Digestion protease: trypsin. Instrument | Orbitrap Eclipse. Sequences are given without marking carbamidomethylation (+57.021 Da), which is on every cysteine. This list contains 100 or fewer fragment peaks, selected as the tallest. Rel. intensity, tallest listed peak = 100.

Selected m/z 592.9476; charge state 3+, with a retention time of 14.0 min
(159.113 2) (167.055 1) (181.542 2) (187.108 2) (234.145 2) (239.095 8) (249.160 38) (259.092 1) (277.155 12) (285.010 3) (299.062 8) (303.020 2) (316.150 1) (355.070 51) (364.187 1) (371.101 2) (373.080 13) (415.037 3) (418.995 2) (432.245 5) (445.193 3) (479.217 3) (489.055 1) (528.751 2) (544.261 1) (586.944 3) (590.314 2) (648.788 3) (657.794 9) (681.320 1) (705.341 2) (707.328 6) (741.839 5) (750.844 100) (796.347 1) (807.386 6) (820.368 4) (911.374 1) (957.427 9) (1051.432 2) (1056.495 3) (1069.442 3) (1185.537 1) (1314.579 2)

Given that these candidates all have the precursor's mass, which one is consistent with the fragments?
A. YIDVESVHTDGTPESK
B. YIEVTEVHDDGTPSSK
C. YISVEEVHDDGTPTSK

Result: C, YISVEEVHDDGTPTSK. b and y ions that find a matching peak: 5 for A, 4 for B and 17 for C.

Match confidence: 0.99
Peak identities: 750.844 = y14^2, 249.160 = a2, 277.155 = b2, 657.794 = y12^2, 957.427 = y9, 807.386 = y15^2, 707.328 = y13^2, 741.839 = y14-H2O^2, 432.245 = y4, 820.368 = y8, 586.944 = precursor-H2O^3, 445.193 = int. SVEE, 479.217 = y9^2, 648.788 = y12-H2O^2, 1056.495 = y10, 159.113 = int. SV-CO, 528.751 = y10^2, 1314.579 = y12, 705.341 = y7, 590.314 = y6, 234.145 = y2, 187.108 = int. SV, 316.150 = int. SVE, 364.187 = b3, 1185.537 = y11, 259.092 = int. EE